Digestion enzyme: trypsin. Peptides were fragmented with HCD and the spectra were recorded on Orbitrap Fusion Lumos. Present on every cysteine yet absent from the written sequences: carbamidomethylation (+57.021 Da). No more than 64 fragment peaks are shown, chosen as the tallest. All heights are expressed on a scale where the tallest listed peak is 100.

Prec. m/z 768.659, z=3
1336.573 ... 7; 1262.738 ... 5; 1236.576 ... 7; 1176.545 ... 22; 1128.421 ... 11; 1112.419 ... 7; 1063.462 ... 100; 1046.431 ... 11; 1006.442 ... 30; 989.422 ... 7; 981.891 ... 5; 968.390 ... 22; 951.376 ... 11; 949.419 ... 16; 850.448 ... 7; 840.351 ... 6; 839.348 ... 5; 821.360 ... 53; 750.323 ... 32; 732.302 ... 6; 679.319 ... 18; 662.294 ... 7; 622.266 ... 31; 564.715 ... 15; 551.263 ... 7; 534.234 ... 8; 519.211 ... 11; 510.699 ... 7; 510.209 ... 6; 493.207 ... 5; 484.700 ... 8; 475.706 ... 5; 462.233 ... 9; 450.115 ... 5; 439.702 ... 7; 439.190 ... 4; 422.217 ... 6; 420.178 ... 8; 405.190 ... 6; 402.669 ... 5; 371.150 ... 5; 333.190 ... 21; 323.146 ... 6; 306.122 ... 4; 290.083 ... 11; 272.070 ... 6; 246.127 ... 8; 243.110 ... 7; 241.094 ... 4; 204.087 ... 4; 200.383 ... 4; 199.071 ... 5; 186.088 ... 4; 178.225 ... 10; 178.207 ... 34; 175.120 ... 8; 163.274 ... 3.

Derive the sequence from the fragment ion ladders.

For precursor m/z 768.659 and charge 3+: neutral mass 2302.955 Da.

y-ion ladder, read starting at the C-terminus, from H2O plus a proton (19.018):
y1 175.120: +156.102 = R
y3 333.190: +158.070 = a gap that could be A + S, or G + T
y4 462.233: +129.043 = E
y5 622.266: +160.033 = C(+57.02)
y6 750.323: +128.057 = Q
y7 821.360: +71.037 = A
y8 949.419: +128.059 = Q
y9 1006.442: +57.023 = G
y10 1063.462: +57.020 = G
y11 1176.545: +113.083 = L/I
y12 1336.573: +160.028 = C(+57.02)
MH+ - last y ion: 967.39 = an unresolved gap

b series, N-terminal residue first, counted from a proton (1.007):
b2 186.088: +185.081 = a gap that could be A + N, or G + Q
b3 323.146: +137.058 = H
b4 422.217: +99.071 = V
b5 551.263: +129.046 = E
b6 679.319: +128.056 = Q
b7 839.348: +160.029 = C(+57.02)
b8 968.390: +129.042 = E
b9 1128.421: +160.031 = C(+57.02)

Partial sequence: <185.081>HVEQCECLGGQAQCE<158.070>R. L = Leu or Ile.

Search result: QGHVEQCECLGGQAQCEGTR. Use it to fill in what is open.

Gap 185.081 -> QG (185.080)
Gap 158.070 -> GT (158.069)
The whole peptide comes to 2302.948 Da, against 2302.955 measured.

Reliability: 99%
Fragment matches: y1 (175.120), y3 (333.190), y4 (462.233), y5 (622.266), y6 (750.323), y7 (821.360), y8 (949.419), y9 (1006.442), y10 (1063.462), y11 (1176.545), y12 (1336.573), b2 (186.088), b3 (323.146), b4 (422.217), b5 (551.263), b6 (679.319), b7 (839.348), b7^2 (420.178), b8 (968.390), b8^2 (484.700), b9 (1128.421), b9^2 (564.715), y7-NH3^2 (402.669), y9-NH3 (989.422), y10-NH3 (1046.431), b3-NH3 (306.122), b4-NH3 (405.190), b5-NH3 (534.234), b6-NH3 (662.294), int GGQ (243.110), int CE-H2O (272.070), int CE (290.083), int CEC (450.115)